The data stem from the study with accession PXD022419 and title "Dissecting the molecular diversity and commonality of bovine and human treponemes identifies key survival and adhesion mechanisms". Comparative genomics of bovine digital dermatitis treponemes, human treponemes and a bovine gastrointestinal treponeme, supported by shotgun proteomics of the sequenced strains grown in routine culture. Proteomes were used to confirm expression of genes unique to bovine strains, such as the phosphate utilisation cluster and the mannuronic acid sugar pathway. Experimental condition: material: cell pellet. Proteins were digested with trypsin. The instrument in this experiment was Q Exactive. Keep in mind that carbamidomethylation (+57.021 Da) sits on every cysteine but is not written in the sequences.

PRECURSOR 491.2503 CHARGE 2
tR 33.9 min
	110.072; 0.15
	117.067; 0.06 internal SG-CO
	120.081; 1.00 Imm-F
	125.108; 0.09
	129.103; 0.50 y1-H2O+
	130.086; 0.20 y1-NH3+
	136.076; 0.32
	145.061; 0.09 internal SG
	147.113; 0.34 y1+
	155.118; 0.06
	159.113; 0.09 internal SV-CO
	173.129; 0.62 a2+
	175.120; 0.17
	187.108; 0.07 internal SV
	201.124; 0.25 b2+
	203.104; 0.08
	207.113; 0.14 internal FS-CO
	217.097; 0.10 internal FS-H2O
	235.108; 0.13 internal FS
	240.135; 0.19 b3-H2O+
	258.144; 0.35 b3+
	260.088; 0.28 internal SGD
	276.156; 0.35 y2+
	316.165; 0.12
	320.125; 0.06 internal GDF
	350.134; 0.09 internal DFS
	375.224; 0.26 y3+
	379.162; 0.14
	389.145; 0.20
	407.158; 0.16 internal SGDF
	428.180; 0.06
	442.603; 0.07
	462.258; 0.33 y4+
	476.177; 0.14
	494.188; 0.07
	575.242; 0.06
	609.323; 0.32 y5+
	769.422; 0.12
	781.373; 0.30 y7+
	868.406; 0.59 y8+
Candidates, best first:
1. LSGDFSVEK (confidence 99%)
Modified residues: none
Elemental formula: C43H68N10O16
Calculated monoisotopic mass: 980.4815 Da
Error: +4.7 ppm
Explained intensity: 79%
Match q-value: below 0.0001
From protein: Translation initiation factor IF-3 (infC, A0A0B7H244)
Location: 146-154
Residues whose order the peaks leave open: none